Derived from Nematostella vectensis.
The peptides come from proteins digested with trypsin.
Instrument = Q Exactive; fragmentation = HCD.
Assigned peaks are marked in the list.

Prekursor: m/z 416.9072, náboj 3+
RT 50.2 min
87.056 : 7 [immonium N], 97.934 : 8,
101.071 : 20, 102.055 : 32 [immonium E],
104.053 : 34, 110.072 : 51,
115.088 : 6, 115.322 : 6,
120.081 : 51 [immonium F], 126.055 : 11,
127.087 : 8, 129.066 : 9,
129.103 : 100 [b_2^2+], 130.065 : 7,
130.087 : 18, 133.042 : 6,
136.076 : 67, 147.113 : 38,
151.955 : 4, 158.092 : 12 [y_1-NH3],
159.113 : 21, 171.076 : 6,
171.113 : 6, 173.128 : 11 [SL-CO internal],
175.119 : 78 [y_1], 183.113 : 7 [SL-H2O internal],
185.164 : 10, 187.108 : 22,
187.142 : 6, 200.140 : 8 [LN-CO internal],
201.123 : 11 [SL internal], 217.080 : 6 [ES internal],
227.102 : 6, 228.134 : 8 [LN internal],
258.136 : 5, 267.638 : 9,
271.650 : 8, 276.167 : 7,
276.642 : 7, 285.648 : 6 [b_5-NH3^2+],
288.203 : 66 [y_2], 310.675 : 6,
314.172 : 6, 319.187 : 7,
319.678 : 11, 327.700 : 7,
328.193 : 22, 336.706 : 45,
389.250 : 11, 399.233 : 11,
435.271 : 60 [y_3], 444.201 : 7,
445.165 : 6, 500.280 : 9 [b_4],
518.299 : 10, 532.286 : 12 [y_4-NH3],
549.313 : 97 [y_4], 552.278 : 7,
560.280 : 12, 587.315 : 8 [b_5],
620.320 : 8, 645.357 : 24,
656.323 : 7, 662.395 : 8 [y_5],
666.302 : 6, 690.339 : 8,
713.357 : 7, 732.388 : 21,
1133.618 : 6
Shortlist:
#1 KKNESLNFLR	0.99
Modifications: none | Formula: C55H93N17O16 | Intensity explained: 48% | Bond coverage: 7 of 9 | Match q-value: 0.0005 | From protein: Charged multivesicular body protein 1a (NEMVEDRAFT_v1g173335, A7SQW1) | Position in protein: 58-67 | Taxon: Nematostella vectensis | Observed mass: 1247.700 Da | Residues whose order the peaks leave open: N3-E4